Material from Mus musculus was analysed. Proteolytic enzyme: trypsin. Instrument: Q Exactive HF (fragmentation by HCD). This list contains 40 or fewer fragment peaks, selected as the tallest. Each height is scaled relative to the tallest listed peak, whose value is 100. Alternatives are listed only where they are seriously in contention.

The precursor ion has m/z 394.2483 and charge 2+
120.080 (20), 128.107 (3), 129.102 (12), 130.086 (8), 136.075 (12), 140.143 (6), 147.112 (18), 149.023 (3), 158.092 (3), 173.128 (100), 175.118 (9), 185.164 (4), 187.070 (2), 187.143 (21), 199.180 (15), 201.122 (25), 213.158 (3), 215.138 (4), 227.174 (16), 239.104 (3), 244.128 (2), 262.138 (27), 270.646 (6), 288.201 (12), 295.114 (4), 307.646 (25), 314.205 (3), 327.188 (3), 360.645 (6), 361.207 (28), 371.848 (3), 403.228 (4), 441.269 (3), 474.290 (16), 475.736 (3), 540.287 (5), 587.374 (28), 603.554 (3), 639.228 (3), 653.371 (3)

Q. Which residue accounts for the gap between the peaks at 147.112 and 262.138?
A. Delta = 115.026; match: aspartate (D) (residue mass 115.027).

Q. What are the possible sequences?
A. SILVLDK
Conf.: very likely, 85%
Also possible: none of these (long shot, 15%)

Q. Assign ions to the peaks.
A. y1-H2O+ at 129.10, y1-NH3+ at 130.09, y1+ at 147.11, a2+ at 173.13, LV-CO internal at 185.16, IL-CO internal at 199.18, b2+ at 201.12, LV internal at 213.16, IL internal at 227.17, y2-H2O+ at 244.13, y2+ at 262.14, b3+ at 314.21, LVLD internal at 441.27, y4+ at 474.29, y5+ at 587.37

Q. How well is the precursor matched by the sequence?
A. Using the theoretical m/z of 394.2498, one obtains an error of -3.9 ppm.

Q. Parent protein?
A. Calcineurin subunit B type 2 (Ppp3r2, Q63811), residues 136 to 142.

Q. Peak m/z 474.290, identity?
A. You are looking at y4+ at m/z 474.290, which corresponds to the last 4 residues (VLDK), charge 1+.